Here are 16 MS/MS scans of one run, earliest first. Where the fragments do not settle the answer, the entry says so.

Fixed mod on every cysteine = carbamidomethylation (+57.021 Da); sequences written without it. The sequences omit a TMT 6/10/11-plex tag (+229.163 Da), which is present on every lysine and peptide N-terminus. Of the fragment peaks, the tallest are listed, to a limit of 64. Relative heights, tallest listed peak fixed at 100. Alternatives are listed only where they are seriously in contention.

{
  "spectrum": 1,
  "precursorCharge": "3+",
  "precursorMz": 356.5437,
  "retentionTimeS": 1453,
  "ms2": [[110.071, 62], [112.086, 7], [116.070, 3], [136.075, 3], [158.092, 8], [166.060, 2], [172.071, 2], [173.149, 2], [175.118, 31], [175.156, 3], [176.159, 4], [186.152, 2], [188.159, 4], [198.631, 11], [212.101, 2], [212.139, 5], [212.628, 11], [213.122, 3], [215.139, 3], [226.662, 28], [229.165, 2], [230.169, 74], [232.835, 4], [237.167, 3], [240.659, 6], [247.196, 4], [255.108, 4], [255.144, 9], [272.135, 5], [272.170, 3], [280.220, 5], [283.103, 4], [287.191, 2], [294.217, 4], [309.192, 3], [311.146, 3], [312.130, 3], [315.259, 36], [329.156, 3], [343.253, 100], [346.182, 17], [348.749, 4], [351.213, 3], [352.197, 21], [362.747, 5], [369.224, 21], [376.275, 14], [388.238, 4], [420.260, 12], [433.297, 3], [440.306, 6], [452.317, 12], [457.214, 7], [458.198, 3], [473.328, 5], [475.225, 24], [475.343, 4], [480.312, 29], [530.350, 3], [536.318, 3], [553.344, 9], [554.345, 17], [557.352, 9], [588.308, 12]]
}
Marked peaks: 175.118 = y1 +R, 346.182 = y3 +GN, 475.225 = y4 +E, 588.308 = y5 +L, 343.253 = b1 +L, 480.312 = b2 +H, 240.659 = b2(2+), 158.092 = y1-NH3, 272.135 = y2-NH3, 329.156 = y3-NH3, 457.214 = y4-H2O, 458.198 = y4-NH3, 315.259 = a1, 452.317 = a2, 172.071 = internal GN, 110.071 = imm. H, 112.086 = imm. R-NH3, 230.169 = intact tag
Peptide matches:
1. LHLEGNR 0.75
Precursor neutral mass: 1066.609 Da

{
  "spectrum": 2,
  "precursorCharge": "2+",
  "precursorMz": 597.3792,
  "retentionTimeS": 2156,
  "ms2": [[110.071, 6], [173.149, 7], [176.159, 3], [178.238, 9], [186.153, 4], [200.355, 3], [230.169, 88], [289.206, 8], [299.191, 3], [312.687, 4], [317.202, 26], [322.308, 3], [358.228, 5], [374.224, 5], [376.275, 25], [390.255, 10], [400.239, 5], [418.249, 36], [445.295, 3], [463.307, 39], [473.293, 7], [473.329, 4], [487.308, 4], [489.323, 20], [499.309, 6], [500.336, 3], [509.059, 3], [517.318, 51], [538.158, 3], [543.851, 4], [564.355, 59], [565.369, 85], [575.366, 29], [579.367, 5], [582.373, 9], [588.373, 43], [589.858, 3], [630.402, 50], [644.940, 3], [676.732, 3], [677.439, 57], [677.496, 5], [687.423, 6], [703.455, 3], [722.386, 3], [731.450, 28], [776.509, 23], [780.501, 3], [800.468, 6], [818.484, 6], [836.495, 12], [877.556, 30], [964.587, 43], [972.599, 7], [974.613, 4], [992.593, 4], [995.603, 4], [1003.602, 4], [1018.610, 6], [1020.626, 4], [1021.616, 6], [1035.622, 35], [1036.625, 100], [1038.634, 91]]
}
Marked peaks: 376.275 = y1 +K, 463.307 = y2 +S, 564.355 = y3 +T, 677.439 = y4 +I, 877.556 = y6 +SL, 317.202 = b1 +S, 517.318 = b3 +SL, 630.402 = b4 +I, 731.450 = b5 +T, 818.484 = b6 +S, 445.295 = y2-H2O, 499.309 = b3-H2O, 800.468 = b6-H2O, 289.206 = a1, 489.323 = a3, 703.455 = a5, 588.373 = precursor-H2O(2+), 230.169 = intact tag
Peptide matches:
1. SSLITSK 0.75
Precursor neutral mass: 1192.744 Da

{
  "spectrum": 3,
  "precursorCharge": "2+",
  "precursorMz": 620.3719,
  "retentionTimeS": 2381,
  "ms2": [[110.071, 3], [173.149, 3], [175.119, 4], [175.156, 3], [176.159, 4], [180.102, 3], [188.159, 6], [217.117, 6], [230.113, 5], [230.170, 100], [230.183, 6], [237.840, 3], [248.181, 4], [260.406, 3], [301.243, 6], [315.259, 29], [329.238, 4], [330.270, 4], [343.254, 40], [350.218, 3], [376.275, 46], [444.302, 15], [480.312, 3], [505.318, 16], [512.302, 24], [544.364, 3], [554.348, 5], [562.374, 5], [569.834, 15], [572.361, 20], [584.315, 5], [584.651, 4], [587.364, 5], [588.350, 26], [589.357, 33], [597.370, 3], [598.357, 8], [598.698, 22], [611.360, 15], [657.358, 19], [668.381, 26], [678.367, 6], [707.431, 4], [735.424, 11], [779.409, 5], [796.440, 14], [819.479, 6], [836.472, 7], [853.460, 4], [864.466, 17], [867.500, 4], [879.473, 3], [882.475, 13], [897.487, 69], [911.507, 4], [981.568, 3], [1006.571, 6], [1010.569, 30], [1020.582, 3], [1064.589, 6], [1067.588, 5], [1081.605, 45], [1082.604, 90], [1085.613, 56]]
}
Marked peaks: no ion series assigned
Peptide matches: no reliable match
Precursor neutral mass: 1238.729 Da

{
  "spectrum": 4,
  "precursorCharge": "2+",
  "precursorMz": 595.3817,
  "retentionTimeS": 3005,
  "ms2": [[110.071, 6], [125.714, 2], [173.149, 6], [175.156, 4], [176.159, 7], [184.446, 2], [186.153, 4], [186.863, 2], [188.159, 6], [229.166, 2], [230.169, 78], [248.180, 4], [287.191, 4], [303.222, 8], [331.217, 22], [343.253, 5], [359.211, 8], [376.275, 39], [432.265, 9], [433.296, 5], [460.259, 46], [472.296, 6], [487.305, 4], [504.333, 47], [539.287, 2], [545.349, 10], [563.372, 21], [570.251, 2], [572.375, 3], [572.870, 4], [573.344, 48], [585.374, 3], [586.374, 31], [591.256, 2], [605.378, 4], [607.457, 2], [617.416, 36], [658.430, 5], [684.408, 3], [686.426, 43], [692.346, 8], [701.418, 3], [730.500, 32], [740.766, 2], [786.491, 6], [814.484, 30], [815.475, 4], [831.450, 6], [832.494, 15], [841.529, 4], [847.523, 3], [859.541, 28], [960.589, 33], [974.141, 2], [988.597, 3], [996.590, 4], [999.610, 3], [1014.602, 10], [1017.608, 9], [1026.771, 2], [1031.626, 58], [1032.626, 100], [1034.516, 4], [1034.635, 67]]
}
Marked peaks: no ion series assigned
Peptide matches: unassigned
Precursor neutral mass: 1188.749 Da

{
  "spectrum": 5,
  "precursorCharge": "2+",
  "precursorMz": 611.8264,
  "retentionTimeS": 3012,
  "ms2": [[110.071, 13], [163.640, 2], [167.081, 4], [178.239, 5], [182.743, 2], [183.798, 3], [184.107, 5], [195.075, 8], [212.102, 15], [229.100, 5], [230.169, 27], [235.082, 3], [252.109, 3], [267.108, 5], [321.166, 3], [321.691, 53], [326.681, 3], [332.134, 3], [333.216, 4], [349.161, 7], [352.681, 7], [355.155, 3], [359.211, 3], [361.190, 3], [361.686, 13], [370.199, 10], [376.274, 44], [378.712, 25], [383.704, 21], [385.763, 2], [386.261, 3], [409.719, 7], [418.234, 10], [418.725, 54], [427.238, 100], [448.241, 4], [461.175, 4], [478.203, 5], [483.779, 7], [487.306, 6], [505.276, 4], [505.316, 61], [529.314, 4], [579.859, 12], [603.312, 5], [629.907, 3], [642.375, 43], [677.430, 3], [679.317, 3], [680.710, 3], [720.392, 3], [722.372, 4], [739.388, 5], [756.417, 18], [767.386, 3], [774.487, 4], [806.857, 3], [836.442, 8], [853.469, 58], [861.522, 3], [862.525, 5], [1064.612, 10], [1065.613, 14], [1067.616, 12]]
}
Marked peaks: no ion series assigned
Peptide matches: unknown
Precursor neutral mass: 1221.638 Da

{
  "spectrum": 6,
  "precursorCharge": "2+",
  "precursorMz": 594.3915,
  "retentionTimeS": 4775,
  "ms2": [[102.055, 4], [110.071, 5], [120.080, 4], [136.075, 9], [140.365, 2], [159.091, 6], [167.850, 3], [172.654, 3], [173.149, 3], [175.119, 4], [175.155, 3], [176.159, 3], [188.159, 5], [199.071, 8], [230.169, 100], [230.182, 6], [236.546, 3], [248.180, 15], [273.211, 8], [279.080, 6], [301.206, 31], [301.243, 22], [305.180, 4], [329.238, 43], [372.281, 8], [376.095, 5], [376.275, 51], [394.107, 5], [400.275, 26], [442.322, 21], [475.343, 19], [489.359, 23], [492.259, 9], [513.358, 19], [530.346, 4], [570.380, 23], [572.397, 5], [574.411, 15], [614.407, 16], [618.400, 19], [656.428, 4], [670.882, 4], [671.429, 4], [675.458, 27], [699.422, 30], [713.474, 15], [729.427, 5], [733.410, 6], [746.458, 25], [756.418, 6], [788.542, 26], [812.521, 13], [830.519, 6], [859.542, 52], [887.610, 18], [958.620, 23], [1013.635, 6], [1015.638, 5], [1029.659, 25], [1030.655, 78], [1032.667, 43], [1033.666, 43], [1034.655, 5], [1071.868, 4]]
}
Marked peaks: 376.275 = y1 +K, 489.359 = y2 +L, 746.458 = y5 +ADA, 859.542 = y6 +L, 329.238 = b1 +V, 442.322 = b2 +L, 513.358 = b3 +A, 699.422 = b5 +DA, 729.427 = y5-NH3, 301.243 = a1, 671.429 = a5, 230.169 = intact tag
Peptide matches:
1. VLADALK 0.35
Precursor neutral mass: 1186.768 Da

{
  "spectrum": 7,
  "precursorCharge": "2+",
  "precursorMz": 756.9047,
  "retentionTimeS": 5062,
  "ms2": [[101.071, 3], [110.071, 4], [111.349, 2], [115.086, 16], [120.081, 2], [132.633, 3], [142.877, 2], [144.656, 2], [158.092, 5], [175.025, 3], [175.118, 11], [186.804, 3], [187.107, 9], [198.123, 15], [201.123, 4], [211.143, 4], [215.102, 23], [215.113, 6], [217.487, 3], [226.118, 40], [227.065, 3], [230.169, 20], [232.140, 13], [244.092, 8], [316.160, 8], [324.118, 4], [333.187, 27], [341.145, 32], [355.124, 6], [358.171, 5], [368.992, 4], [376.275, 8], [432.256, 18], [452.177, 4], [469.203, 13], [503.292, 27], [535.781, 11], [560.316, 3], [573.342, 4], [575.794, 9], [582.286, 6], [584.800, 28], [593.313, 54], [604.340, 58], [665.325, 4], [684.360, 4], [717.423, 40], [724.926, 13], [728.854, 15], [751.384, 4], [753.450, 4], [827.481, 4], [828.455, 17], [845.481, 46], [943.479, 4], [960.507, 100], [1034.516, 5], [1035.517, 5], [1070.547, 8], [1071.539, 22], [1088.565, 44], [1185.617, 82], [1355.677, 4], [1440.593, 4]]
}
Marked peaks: no ion series assigned
Peptide matches: unidentified
Precursor neutral mass: 1511.795 Da

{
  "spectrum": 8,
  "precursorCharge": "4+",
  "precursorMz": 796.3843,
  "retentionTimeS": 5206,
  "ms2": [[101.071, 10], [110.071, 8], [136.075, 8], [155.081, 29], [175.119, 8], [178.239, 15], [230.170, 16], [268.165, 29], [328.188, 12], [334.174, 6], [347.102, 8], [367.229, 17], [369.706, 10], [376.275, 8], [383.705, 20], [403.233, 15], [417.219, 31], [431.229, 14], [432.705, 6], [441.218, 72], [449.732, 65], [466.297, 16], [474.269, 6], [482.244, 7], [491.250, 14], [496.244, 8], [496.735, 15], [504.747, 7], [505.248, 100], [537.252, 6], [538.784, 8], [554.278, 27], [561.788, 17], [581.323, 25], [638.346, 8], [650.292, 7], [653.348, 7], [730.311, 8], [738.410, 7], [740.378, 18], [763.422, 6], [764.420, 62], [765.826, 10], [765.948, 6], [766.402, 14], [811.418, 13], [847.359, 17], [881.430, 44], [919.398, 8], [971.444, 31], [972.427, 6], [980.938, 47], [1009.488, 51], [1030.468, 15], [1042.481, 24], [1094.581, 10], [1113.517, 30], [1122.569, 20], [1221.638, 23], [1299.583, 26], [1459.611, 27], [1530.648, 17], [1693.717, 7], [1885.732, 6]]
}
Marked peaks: no ion series assigned
Peptide matches: not identified
Precursor neutral mass: 3181.508 Da

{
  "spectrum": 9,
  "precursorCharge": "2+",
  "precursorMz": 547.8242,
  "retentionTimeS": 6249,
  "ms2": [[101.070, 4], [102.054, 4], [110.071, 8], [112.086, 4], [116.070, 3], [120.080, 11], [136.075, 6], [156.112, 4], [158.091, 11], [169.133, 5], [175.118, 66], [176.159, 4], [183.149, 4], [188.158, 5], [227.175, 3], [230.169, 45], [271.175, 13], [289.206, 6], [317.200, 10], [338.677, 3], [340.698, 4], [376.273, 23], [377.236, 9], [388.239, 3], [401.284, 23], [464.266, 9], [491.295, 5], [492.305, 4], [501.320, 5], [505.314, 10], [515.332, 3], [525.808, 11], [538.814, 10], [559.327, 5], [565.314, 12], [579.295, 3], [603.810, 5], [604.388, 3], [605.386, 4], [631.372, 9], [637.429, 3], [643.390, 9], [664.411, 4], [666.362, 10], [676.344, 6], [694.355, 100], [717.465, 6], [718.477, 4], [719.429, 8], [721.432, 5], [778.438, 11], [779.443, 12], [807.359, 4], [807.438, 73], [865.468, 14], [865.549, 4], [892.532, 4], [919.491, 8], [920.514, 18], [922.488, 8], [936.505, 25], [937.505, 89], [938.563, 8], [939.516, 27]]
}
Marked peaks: no ion series assigned
Peptide matches: no reliable match
Precursor neutral mass: 1093.634 Da

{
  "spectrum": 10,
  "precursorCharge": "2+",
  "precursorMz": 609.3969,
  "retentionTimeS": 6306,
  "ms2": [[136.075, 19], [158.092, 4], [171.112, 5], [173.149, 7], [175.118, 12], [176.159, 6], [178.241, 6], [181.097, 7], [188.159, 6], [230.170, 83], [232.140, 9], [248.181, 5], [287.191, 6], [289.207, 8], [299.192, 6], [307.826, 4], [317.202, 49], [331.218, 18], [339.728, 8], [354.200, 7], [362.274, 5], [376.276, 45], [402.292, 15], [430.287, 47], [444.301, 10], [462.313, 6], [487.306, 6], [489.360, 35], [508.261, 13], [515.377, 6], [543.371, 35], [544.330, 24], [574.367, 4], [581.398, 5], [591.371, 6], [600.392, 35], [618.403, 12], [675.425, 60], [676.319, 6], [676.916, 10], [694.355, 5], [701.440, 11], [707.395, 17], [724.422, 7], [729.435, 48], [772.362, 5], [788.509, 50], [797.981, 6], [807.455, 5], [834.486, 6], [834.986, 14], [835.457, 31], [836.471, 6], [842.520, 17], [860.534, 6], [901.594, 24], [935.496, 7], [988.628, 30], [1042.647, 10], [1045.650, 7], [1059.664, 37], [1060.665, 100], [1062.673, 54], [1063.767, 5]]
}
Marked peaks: 376.276 = y1 +K, 489.360 = y2 +L, 618.403 = y3 +E, 675.425 = y4 +G, 788.509 = y5 +L, 901.594 = y6 +I, 317.202 = b1 +S, 430.287 = b2 +I, 543.371 = b3 +L, 600.392 = b4 +G, 729.435 = b5 +E, 842.520 = b6 +L, 289.207 = a1, 402.292 = a2, 515.377 = a3, 701.440 = a5, 171.112 = internal LG, 230.170 = intact tag
Peptide matches:
1. SILGELK 0.95
Modifications: only the fixed ones; Calculated mass: 1216.7797 Da; Precursor mass error: -0.3 ppm; Backbone bonds with an ion: 6 of 6; Precursor neutral mass: 1216.779 Da; Stretches of unproven order: none

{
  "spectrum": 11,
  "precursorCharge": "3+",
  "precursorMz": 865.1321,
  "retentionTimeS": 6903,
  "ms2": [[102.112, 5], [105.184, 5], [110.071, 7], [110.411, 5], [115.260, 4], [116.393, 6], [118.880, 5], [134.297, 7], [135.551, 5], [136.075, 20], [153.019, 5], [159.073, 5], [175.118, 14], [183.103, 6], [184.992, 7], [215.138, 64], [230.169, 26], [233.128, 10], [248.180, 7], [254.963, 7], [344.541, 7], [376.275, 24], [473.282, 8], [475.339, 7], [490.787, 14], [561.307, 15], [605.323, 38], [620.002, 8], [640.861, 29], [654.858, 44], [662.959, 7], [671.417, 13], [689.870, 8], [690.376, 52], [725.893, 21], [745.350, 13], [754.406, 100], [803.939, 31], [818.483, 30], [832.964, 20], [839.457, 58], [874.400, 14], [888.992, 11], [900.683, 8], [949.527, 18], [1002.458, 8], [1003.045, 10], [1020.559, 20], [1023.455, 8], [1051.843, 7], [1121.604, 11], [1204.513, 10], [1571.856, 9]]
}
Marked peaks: no ion series assigned
Peptide matches: no peptide assigned
Precursor neutral mass: 2592.374 Da

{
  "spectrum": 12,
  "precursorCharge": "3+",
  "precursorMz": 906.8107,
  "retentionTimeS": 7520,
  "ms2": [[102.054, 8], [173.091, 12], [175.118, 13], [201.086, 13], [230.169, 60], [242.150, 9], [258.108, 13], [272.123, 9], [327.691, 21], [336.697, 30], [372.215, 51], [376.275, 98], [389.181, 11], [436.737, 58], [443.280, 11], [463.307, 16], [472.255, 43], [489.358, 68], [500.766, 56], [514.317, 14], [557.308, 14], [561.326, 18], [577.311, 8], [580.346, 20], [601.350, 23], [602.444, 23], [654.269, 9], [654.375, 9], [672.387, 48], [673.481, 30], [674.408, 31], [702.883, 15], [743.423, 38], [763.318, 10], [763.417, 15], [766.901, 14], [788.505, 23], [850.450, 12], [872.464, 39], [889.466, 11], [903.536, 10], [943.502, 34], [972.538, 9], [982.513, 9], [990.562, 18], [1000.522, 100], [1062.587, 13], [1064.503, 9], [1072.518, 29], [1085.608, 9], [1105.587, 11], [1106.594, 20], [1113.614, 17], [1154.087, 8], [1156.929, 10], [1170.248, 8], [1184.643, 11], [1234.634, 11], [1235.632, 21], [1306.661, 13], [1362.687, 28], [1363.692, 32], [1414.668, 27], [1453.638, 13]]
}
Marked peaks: no ion series assigned
Peptide matches: unidentified
Precursor neutral mass: 2717.410 Da

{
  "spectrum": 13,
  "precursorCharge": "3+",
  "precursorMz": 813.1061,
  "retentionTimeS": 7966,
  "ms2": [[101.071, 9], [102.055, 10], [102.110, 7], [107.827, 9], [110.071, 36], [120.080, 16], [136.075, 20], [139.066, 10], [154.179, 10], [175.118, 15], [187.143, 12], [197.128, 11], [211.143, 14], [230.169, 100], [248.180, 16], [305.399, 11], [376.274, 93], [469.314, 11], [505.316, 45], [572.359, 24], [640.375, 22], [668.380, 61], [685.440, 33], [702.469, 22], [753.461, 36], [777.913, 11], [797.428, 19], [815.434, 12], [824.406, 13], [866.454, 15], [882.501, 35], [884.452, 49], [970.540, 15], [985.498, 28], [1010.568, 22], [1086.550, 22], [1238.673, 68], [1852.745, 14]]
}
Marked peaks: no ion series assigned
Peptide matches: unknown
Precursor neutral mass: 2436.296 Da

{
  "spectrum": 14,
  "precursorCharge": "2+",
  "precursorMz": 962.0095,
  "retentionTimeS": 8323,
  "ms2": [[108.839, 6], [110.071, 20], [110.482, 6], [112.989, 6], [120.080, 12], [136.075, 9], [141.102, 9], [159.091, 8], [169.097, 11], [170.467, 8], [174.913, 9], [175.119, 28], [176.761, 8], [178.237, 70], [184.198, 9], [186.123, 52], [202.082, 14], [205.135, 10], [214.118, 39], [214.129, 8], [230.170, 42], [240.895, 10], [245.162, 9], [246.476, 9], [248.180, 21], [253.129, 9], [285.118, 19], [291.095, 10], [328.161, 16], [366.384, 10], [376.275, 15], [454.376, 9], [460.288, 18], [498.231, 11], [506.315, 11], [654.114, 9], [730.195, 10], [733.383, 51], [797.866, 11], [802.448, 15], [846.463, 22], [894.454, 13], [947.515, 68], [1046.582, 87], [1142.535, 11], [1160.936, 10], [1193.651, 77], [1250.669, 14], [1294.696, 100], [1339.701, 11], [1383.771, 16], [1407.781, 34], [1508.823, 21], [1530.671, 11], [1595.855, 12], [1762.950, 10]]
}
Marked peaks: no ion series assigned
Peptide matches: none found
Precursor neutral mass: 1922.004 Da

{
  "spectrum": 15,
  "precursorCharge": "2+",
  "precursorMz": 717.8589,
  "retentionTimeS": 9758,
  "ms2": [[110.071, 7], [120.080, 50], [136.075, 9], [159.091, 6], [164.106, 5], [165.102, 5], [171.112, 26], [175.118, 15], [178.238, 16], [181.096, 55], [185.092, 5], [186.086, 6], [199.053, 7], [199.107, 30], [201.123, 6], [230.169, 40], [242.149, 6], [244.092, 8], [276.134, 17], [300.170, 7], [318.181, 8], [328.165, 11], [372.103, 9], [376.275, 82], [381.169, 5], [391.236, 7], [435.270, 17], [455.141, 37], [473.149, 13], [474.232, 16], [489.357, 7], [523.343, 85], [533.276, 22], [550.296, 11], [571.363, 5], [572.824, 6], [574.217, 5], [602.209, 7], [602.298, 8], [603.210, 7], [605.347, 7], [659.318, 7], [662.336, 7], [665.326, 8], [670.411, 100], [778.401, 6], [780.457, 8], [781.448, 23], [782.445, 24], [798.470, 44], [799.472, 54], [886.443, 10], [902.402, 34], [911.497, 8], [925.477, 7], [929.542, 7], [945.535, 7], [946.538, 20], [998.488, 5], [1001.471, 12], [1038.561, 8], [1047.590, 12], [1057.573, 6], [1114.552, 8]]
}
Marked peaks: no ion series assigned
Peptide matches: no confident match
Precursor neutral mass: 1433.703 Da

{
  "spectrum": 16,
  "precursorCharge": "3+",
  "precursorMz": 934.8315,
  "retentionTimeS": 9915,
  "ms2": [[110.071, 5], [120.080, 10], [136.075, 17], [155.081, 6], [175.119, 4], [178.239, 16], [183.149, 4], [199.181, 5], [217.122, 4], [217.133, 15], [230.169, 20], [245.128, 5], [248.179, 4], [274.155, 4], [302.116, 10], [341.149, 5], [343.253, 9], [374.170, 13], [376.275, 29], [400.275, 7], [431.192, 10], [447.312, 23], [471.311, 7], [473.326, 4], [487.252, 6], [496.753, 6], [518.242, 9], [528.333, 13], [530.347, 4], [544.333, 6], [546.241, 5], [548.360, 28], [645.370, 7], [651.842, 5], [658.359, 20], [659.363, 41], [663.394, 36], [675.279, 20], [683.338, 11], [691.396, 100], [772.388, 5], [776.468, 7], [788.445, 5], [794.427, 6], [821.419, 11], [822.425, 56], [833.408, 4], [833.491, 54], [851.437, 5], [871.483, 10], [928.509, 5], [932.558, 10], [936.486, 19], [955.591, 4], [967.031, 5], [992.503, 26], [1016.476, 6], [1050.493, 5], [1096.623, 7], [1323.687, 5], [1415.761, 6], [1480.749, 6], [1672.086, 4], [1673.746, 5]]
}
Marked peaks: no ion series assigned
Peptide matches: none found
Precursor neutral mass: 2801.473 Da

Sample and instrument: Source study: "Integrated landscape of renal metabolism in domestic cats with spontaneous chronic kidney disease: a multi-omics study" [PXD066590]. The origin of the sample is Felis catus. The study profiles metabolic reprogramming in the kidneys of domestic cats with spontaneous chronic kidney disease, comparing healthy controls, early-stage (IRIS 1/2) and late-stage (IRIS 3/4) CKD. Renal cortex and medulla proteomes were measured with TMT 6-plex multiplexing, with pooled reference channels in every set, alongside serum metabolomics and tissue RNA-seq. Sample details: material: kidney cortex. The sample was digested using trypsin. Mass spectrometer: Orbitrap Fusion Lumos.